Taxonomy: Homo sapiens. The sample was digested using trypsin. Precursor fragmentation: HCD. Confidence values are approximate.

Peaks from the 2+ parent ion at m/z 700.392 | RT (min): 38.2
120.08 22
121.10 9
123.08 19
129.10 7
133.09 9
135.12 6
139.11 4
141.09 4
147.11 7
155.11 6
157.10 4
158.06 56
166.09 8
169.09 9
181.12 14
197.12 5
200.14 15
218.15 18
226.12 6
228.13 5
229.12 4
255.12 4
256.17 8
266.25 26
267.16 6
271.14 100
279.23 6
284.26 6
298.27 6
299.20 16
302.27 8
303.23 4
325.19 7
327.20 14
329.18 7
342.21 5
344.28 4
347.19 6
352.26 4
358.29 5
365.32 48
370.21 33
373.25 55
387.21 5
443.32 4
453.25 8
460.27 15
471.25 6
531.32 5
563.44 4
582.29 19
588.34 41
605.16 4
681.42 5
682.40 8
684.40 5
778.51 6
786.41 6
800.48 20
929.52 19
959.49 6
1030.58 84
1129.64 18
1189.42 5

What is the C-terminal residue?
Residue: lysine (K).

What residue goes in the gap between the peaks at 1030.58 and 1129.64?
The step is 99.06; valine (V) has residue mass 99.07 and matches it.

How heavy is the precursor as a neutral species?
Evaluating 2 × (m/z − 1.00728) gives 1398.769 Da.

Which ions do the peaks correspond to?
147.11: y1
218.15: y2
347.19: y3
460.27: y4
531.32: y5
588.34: y6
800.48: y8
929.52: y9
1030.58: y10
1129.64: y11
158.06: b1
271.14: b2
370.21: b3
471.25: b4
129.10: y1-H2O
200.14: y2-H2O
329.18: y3-H2O
684.40: y7-NH3
342.21: y7-H2O++
453.25: b4-H2O
582.29: b5-H2O
229.12: int. EV

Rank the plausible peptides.
- (carb)-NLVTEVLGALEAK | 99%